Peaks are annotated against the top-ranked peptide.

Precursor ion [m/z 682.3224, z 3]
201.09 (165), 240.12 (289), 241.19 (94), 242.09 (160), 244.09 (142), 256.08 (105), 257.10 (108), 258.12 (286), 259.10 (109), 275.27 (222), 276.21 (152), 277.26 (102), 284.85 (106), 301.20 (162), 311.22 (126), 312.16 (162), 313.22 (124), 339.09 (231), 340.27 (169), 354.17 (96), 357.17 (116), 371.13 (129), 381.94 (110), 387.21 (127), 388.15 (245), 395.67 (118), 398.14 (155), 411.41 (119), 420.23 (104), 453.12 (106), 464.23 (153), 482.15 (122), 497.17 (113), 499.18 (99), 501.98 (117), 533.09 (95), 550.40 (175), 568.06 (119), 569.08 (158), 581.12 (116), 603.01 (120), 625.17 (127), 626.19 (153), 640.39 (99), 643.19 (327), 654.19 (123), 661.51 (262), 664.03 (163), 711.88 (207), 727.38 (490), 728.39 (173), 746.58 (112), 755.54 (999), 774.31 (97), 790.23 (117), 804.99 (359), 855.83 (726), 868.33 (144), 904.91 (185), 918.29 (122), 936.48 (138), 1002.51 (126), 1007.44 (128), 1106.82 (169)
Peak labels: {"y2 +QK": 275.27, "y3 +L": 388.15, "y5 +C[Carbamidomethyl]I": 661.51, "y6 +L": 774.31, "b3 +MEH": 398.14, "b4 +V": 497.17, "b5 +E": 626.19, "b6 +E": 755.54, "b7 +L": 868.33, "a6": 727.38}
Sequence: MEHVEELC[Carbamidomethyl]ENLC[Carbamidomethyl]ILQK - 0.99
Calculated monoisotopic mass: 2043.9428 Da
Backbone bonds with an ion: 9 of 15
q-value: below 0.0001
Taxon: Bacillus subtilis
Order taken from the database: M1-H3, C8-N10, C12-I13, Q15-K16

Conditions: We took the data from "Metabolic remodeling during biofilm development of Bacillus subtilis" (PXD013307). The sample is from Bacillus subtilis subsp. subtilis NCIB 3610 = ATCC 6051 = DSM 10. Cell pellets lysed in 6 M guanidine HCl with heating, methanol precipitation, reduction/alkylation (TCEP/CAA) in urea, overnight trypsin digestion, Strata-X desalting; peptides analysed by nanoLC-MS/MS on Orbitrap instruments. Conditions of this sample: strain: NCIB 3610; material: pellicle biofilm cells; time: 32 h. Digestion enzyme: trypsin. Fragmentation by HCD. MS2 resolution: low (0.5 m/z tolerance).